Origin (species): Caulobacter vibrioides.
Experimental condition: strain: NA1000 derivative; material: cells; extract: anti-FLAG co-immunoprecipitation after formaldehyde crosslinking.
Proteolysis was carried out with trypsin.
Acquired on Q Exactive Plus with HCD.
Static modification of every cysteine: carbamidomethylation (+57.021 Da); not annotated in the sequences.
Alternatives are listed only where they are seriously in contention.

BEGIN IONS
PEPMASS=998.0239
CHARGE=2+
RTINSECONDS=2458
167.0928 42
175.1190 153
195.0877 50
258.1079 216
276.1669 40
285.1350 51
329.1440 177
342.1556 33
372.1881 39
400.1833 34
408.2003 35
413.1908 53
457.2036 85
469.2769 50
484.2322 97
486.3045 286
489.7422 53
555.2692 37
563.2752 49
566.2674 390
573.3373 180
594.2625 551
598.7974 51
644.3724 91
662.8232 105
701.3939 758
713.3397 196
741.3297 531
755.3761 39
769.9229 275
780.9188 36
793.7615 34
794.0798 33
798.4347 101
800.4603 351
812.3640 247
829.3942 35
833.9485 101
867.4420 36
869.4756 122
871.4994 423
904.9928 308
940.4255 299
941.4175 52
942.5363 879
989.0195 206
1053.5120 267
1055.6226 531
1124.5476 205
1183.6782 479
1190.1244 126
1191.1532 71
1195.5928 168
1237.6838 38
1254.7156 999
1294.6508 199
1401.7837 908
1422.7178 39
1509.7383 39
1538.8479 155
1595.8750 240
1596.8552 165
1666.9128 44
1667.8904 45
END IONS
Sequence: ADAAAGHFAQIAAVGASPITR - confident
PTMs: none; Chemical formula: C87H139N27O27; Monoisotopic mass: 1994.0334 Da; Precursor error: -0.1 ppm; Matched intensity: 92%; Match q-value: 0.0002; Protein match: Soluble lytic murein transglycosylase SdpA (sdpA, A0A0H3C7P1); Position in protein: 356-376; Species: Caulobacter vibrioides; Cleavage: one end was not made by the enzyme; Order not fixed by the main ion series: A1-D2, P18-I19
Matched peaks:
mz,ion
175.1190,y1
276.1669,y2
486.3045,y4
573.3373,y5
644.3724,y6
701.3939,y7
800.4603,y8
871.4994,y9
942.5363,y10
1055.6226,y11
1183.6782,y12
1254.7156,y13
1401.7837,y14
1538.8479,y15
769.9229,y15 2+
1595.8750,y16
798.4347,y16 2+
1666.9128,y17
833.9485,y17 2+
869.4756,y18 2+
904.9928,y19 2+
258.1079,b3
329.1440,b4
400.1833,b5
457.2036,b6
594.2625,b7
741.3297,b8
812.3640,b9
940.4255,b10
1053.5120,b11
1124.5476,b12
1195.5928,b13
1294.6508,b14
1422.7178,b16
1509.7383,b17
755.3761,b17 2+
469.2769,y4-NH3
1237.6838,y13-NH3
372.1881,a5
566.2674,a7
713.3397,a8
989.0195,prec-H2O 2+
167.0928,internal GH-CO
195.0877,internal GH
285.1350,internal HF
342.1556,internal GHF
413.1908,internal AGHF
484.2322,internal HFAQ